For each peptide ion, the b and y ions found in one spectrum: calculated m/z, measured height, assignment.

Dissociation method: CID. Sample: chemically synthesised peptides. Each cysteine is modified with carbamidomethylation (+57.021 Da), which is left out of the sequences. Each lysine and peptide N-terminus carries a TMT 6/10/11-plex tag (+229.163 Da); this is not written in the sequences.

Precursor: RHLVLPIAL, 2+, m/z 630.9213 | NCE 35
368.245 / 70 [b4++]; 386.271 / 30 [b1+]; 413.276 / 120 [y4+]; 424.787 / 240 [b5++]; 473.313 / 380 [b6++]; 523.330 / 10 [b2+]; 526.360 / 60 [y5+]; 529.855 / 689 [b7++]; 565.374 / 999 [b8++]; 636.414 / 10 [b3+]
735.483 / 140 [b4+]; 848.567 / 350 [b5+]; 875.571 / 20 [y8+]; 1058.704 / 30 [b7+]

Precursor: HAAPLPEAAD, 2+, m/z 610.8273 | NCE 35
360.224 / 30 [b5++]; 367.229 / 10 [b1+]; 408.750 / 20 [b6++]; 438.266 / 40 [b2+]; 473.271 / 240 [b7++]; 502.214 / 360 [y5+]; 509.303 / 999 [b3+]; 544.309 / 450 [b9++]; 712.351 / 120 [y7+]; 719.440 / 699 [b5+]
783.388 / 20 [y8+]; 945.536 / 30 [b7+]

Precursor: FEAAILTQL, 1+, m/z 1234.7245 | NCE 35
377.239 / 30 [b1+]; 506.281 / 190 [b2+]; 577.318 / 240 [b3+]; 648.355 / 649 [b4+]; 761.440 / 999 [b5+]; 874.524 / 929 [b6+]; 975.571 / 519 [b7+]; 1103.630 / 490 [b8+]

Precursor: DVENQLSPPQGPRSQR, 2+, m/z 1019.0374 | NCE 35
345.197 / 20 [b1+]; 390.210 / 10 [y3+]; 444.266 / 10 [b2+]; 511.778 / 10 [y9++]; 573.308 / 50 [b3+]; 687.351 / 30 [b4+]; 732.887 / 110 [y13++]; 797.408 / 20 [y14++]; 815.410 / 50 [b5+]; 828.443 / 20 [y7+]
846.942 / 999 [y15++]; 867.952 / 20 [b14++]; 928.494 / 80 [b6+]; 931.982 / 40 [b15++]; 1022.549 / 10 [y9+]; 1109.581 / 20 [y10+]; 1350.724 / 10 [y12+]; 1464.767 / 30 [y13+]; 1647.865 / 10 [b13+]; 1862.956 / 30 [b15+]

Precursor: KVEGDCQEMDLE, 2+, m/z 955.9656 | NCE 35
587.428 / 30 [b1+]; 638.342 / 40 [b7++]; 686.497 / 20 [b2+]; 702.863 / 170 [b8++]; 768.384 / 110 [b9++]; 815.539 / 40 [b3+]; 825.897 / 999 [b10++]; 882.439 / 310 [b11++]; 924.344 / 110 [y7+]; 987.588 / 120 [b5+]
1404.719 / 10 [b8+]

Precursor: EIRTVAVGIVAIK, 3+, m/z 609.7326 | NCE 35
280.702 / 20 [y3++]; 314.703 / 70 [b3++]; 330.236 / 20 [y4++]; 359.213 / 60 [b1+]; 365.226 / 20 [b4++]; 376.276 / 509 [y1+]; 414.761 / 40 [b5++]; 415.289 / 20 [y6++]; 450.279 / 130 [b6++]; 464.823 / 20 [y7++]
472.297 / 30 [b2+]; 489.360 / 589 [y2+]; 499.813 / 170 [b7++]; 500.342 / 50 [y8++]; 528.324 / 270 [b8++]; 560.397 / 839 [y3+]; 584.866 / 909 [b9++]; 600.400 / 160 [y10++]; 628.398 / 30 [b3+]; 634.400 / 999 [b10++]
659.465 / 390 [y4+]; 669.919 / 569 [b11++]; 678.450 / 40 [y11++]; 726.461 / 230 [b12++]; 729.446 / 10 [b4+]; 734.992 / 240 [y12++]; 772.549 / 60 [y5+]; 828.514 / 30 [b5+]; 829.571 / 120 [y6+]; 899.551 / 20 [b6+]
928.639 / 30 [y7+]; 998.620 / 40 [b7+]; 999.676 / 30 [y8+]; 1055.641 / 90 [b8+]; 1098.745 / 10 [y9+]; 1168.725 / 70 [b9+]; 1267.794 / 20 [b10+]; 1338.831 / 20 [b11+]

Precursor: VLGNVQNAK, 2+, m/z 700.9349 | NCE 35
329.239 / 599 [b1+]; 345.211 / 10 [y4++]; 376.276 / 589 [y1+]; 442.323 / 400 [b2+]; 447.313 / 280 [y2+]; 480.277 / 40 [y7++]; 499.344 / 200 [b3+]; 536.819 / 80 [y8++]; 561.356 / 450 [y3+]; 613.387 / 500 [b4+]
689.414 / 470 [y4+]; 712.456 / 240 [b5+]; 788.483 / 220 [y5+]; 840.514 / 290 [b6+]; 902.526 / 280 [y6+]; 954.557 / 260 [b7+]; 959.547 / 829 [y7+]; 1025.594 / 300 [b8+]; 1072.631 / 999 [y8+]

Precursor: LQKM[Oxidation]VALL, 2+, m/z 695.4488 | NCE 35
343.254 / 50 [b1+]; 471.313 / 50 [b2+]; 488.307 / 80 [b4++]; 524.325 / 70 [y7++]; 537.841 / 240 [b5++]; 573.359 / 420 [b6++]; 629.901 / 999 [b7++]; 828.571 / 10 [b3+]; 919.585 / 20 [y6+]; 1047.643 / 60 [y7+]

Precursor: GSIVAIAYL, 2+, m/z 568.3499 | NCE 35
295.165 / 348 [y2+]; 366.202 / 434 [y3+]; 479.286 / 130 [y4+]; 487.308 / 130 [b3+]; 550.324 / 565 [y5+]; 586.376 / 87 [b4+]; 657.413 / 87 [b5+]; 770.497 / 825 [b6+]; 841.534 / 999 [b7+]